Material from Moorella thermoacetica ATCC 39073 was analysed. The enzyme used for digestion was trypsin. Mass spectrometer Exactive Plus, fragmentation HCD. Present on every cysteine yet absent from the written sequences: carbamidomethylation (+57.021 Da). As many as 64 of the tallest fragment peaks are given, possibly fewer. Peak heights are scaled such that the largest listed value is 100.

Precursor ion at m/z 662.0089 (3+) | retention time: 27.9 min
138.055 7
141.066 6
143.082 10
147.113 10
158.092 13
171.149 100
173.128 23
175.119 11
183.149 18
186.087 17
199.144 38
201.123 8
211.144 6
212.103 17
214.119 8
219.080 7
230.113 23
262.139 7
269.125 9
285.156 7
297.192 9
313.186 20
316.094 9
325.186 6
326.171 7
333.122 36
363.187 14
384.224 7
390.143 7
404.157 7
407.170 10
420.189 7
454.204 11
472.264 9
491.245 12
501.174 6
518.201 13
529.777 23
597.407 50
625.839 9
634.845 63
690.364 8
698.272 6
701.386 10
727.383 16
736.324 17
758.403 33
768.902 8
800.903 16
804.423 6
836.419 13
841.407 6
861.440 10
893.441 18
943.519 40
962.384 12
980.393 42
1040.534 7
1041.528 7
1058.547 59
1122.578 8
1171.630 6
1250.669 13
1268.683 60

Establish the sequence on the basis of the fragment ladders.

Taking the precursor at m/z 662.0089 with its charge of 3+, we get a neutral mass of 1983.005 Da.

The y ladder begins at 19.018 (water plus a proton) and is read from the C-terminus:
y1 147.113: +128.095 = K
y2 262.139: +115.026 = D
y3 363.187: +101.048 = T
y4 491.245: +128.058 = Q
y6 701.386: +210.141 = possibly L/I + P (order not shown)
y7 758.403: +57.017 = G
y9 943.519: +185.116 = possibly G + K (order not shown)
y10 1058.547: +115.028 = D
y11 1171.630: +113.083 = L/I
y12 1268.683: +97.053 = P
Mass difference, last y ion to MH+: 715.33 = an unread stretch

The b ladder begins at 1.007 (a proton) and is read from the N-terminus:
b2 199.144: +198.137 = a gap consistent with V + V
b3 313.186: +114.042 = N
b4 384.224: +71.038 = A

Joining the ladders at b 384.224 and y 1268.683: 332.11 = an unread stretch

Combined: <gap 198.137>NA<gap 332.11>PLD<gap 185.116>G<gap 210.141>QTDK. These steps give only the mass of each gap. L = Leu or Ile.

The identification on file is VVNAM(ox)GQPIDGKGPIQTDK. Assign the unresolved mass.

- VV: calculated 198.137, observed 198.137
- M(ox)GQ: calculated 332.115, observed 332.11
- GK: calculated 185.116, observed 185.116
- PI: calculated 210.137, observed 210.141
The whole peptide comes to 1983.010 Da, against 1983.005 measured.

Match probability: 0.99
Peak identities:
- a2, 171.149
- y12++, 634.845
- y12, 1268.683
- y10, 1058.547
- y9, 943.519
- b2, 199.144
- internal NAM(ox), 333.122
- y7, 758.403
- y10++, 529.777
- internal QT, 230.113
- b3, 313.186
- y17++, 893.441
- internal PI-CO, 183.149
- internal QT-H2O, 212.103
- internal NA, 186.087
- y15++, 800.903
- y14++, 727.383
- y3, 363.187
- y12-H2O, 1250.669
- y16++, 836.419
- internal NA-CO, 158.092
- y4, 491.245
- y6, 701.386
- y1, 147.113
- y17-CH4SO++, 861.440
- y9++, 472.264
- y12-H2O++, 625.839
- internal VN, 214.119
- y15-CH4SO++, 768.902
- y13-NH3++, 690.364
- b4, 384.224
- internal AM(ox), 219.080
- y2, 262.139
- y10-NH3, 1041.528
- internal AM(ox)GQ, 404.157
- internal VNA, 285.156
- internal PID, 326.171
- y10-H2O, 1040.534
- internal NAM(ox)G, 390.143
- y16-CH4SO++, 804.423
- internal PI, 211.144
- y11, 1171.630